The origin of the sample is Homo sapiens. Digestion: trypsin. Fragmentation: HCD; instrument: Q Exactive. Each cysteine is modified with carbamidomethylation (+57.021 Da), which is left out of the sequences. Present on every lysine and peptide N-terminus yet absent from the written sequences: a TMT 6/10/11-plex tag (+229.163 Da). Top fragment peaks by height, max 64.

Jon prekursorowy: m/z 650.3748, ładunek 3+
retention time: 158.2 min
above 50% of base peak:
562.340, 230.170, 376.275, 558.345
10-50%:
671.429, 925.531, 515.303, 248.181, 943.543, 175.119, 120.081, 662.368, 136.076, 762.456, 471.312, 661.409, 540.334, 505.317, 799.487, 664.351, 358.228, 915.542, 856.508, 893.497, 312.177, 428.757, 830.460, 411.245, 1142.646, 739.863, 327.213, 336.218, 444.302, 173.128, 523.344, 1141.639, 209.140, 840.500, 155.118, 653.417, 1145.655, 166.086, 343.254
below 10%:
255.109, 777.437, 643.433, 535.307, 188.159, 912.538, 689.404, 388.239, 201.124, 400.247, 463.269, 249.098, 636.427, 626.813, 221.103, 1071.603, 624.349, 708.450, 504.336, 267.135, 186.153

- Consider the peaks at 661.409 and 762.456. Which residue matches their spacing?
  The observed gap, 101.047, agrees with the residue mass of threonine (T), 101.048.

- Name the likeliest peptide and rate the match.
  GALSLQGSIMTVGEK, probability 0.99

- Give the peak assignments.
  y1 +K	376.275
y2 +E	505.317
y3 +G	562.340
y4 +V	661.409
y5 +T	762.456
y6 +M	893.497
b2 +GA	358.228
b3 +L	471.312
b4 +S	558.345
b5 +L	671.429
b6 +Q	799.487
b7 +G	856.508
b8 +S	943.543
b4-H2O	540.334
b5-H2O	653.417
b8-H2O	925.531
a5	643.433
a8	915.542
LS-CO internal	173.128
LS internal	201.124
whole tag	230.170

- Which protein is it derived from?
  Pulmonary surfactant-associated protein A1 (SFTPA1, Q8IWL2), residues 123 to 137; it is shared, with other genes numbering 1.